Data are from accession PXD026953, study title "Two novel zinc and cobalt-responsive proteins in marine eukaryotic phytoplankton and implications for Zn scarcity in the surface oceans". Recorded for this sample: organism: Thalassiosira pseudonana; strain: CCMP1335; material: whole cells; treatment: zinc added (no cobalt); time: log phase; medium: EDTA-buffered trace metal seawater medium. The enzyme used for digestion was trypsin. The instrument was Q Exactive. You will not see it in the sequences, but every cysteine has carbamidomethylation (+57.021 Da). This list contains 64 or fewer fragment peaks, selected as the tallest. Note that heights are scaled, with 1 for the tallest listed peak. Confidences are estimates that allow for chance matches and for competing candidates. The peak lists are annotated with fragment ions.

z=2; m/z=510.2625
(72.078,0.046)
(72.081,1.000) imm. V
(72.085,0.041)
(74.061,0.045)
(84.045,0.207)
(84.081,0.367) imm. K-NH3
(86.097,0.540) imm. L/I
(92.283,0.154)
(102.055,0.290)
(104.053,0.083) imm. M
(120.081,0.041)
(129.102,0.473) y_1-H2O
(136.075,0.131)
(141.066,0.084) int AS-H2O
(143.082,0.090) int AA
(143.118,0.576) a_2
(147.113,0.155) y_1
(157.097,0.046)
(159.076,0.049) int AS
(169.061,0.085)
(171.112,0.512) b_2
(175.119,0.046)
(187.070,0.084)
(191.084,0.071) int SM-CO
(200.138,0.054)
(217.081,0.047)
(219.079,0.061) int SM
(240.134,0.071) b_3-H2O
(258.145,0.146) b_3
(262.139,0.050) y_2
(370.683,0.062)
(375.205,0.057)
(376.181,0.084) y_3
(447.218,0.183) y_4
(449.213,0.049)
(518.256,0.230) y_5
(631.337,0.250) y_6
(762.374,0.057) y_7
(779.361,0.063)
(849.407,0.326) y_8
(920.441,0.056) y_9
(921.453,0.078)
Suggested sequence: VASMIAANDK
Reliability: confident
Mods: none
Calculated mass: 1018.5117 Da
Error: -1.3 ppm
Backbone bonds with an ion: 9 of 9
Order not shown by the fragments: none